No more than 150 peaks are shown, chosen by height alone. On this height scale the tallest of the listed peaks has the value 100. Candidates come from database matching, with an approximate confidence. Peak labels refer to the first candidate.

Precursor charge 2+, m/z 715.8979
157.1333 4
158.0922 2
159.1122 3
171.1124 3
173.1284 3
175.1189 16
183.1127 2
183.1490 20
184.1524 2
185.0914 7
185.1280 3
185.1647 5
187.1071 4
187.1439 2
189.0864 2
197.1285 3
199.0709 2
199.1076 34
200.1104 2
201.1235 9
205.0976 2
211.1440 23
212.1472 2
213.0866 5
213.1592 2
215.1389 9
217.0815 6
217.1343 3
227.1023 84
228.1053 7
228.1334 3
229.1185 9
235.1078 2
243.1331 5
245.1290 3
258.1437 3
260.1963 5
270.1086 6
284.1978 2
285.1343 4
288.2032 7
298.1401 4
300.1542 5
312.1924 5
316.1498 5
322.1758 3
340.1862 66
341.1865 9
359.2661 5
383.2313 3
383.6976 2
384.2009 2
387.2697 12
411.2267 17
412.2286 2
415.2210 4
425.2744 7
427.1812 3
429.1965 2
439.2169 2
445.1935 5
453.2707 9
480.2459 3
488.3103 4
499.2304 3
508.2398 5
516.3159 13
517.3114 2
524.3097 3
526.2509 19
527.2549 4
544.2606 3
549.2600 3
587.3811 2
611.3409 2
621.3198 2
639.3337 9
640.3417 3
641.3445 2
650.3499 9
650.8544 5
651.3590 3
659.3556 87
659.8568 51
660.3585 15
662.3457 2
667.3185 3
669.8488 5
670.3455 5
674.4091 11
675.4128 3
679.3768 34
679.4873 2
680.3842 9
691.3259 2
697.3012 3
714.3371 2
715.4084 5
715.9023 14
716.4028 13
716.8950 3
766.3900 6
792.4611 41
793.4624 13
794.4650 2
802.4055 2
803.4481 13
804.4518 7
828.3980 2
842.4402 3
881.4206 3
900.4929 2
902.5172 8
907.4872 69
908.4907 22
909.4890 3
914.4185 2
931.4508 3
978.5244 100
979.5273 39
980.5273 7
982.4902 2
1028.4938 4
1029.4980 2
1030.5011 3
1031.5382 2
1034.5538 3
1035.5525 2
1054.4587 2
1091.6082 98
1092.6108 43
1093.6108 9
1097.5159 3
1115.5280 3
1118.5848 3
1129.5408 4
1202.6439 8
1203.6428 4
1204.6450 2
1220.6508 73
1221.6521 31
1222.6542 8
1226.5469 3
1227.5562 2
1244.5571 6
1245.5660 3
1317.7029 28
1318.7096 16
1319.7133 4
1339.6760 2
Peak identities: y1 = 175.12; y2 = 288.20; y3 = 387.27; y4 = 516.32; y5 = 679.38; y6 = 792.46; y7 = 907.49; y8 = 978.52; y9 = 1091.61; y10 = 1220.65; y11 = 1317.70; y11(2+) = 659.36; b2 = 211.14; b3 = 340.19; b4 = 453.27; b5 = 524.31; b6 = 639.33; y1-NH3 = 158.09; y5-NH3 = 662.35; y10-H2O = 1202.64; y11-H2O(2+) = 650.35; b3-H2O = 322.18; b6-H2O = 621.32; a2 = 183.15; a3 = 312.19; a4 = 425.27; a6 = 611.34; precursor(2+) = 715.90; int LA-CO = 157.13; int LA = 185.13; int VL-CO = 185.16; int PE-CO = 199.11; int DL-CO = 201.12; int VL = 213.16; int EL-CO = 215.14; int PE = 227.10; int DL = 229.12; int EL = 243.13; int LAD = 300.15; int PELA = 411.23; int ELAD = 429.20; int PELAD = 526.25; a2 M+1 = 184.15; int PE-CO M+1 = 200.11; b2 M+1 = 212.15; int PE M+1 = 228.11; b3 M+1 = 341.19; int PELA M+1 = 412.23; int PELAD M+1 = 527.25; b6 M+1 = 640.34; b6 M+2 = 641.34; y11-H2O(2+) M+1 = 650.85; y11-H2O(2+) M+2 = 651.36; y11(2+) M+1 = 659.86; y11(2+) M+2 = 660.36; y5 M+1 = 680.38; precursor(2+) M+1 = 716.40; y6 M+1 = 793.46; y6 M+2 = 794.47; y7 M+1 = 908.49; y7 M+2 = 909.49; y8 M+1 = 979.53; y8 M+2 = 980.53; y9 M+1 = 1092.61; y9 M+2 = 1093.61; y10-H2O M+1 = 1203.64; y10-H2O M+2 = 1204.65; y10 M+1 = 1221.65; y10 M+2 = 1222.65; y11 M+1 = 1318.71; y11 M+2 = 1319.71
Assignment: IPELADLYEVLR (0.99)
PTMs: none
Elemental formula: C66H107N15O20
Bonds covered: 11 of 11
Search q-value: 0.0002
Protein: Uncharacterized protein (aq_336, O66668)
Location: 114-125
Organism: Aquifex aeolicus
Cleavage: one end was not made by the enzyme

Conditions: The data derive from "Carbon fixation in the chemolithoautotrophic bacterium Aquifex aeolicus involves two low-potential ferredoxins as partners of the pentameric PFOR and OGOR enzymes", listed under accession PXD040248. The biological source of the sample is Aquifex aeolicus. Sample details: strain: VF5; material: cells; medium: SME mineral medium with thiosulfate under H2/CO2; time: late exponential phase; extract: total protein extract (5% SDS), S-Trap digestion. The peptides result from digestion with trypsin. The fragmentation method was HCD, and the measurements were made on Q Exactive.